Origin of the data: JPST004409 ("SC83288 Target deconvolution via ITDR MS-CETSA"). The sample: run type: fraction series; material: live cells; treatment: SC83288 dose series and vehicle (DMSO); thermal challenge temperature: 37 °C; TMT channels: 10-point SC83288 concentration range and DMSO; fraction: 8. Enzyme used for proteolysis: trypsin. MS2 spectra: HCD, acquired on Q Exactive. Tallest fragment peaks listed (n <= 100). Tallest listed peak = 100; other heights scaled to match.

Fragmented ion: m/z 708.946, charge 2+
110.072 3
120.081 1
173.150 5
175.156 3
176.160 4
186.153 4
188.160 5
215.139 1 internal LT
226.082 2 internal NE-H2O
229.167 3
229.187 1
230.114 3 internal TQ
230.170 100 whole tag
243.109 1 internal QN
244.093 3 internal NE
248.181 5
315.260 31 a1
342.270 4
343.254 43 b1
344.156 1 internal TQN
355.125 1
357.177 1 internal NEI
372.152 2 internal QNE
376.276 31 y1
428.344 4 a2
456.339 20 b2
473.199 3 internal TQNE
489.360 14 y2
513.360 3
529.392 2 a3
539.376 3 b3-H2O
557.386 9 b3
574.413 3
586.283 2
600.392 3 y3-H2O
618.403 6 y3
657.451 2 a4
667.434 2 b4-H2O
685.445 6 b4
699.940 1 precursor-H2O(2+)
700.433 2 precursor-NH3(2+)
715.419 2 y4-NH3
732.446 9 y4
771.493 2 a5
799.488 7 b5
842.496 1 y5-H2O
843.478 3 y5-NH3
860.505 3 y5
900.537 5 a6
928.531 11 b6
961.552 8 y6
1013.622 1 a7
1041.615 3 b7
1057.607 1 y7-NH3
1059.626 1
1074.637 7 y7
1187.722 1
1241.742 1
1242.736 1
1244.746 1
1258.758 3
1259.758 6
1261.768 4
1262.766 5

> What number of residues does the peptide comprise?
Residue count: 8.

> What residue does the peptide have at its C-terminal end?
Residue: lysine (K).

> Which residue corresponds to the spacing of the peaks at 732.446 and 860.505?
For a gap of 128.059, the match is glutamine (Q), with residue mass 128.059.

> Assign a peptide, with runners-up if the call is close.
[TMT6plex]-ILTQNEIK[TMT6plex] (confidence 99%)

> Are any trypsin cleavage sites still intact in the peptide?
Missed cleavages: none.

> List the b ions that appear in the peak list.
b1, b2, b3, b4, b5, b6 and b7.

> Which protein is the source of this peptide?
Proteasome subunit alpha type-2 (PF3D7_0608500, C6KST3), residues 221 to 228.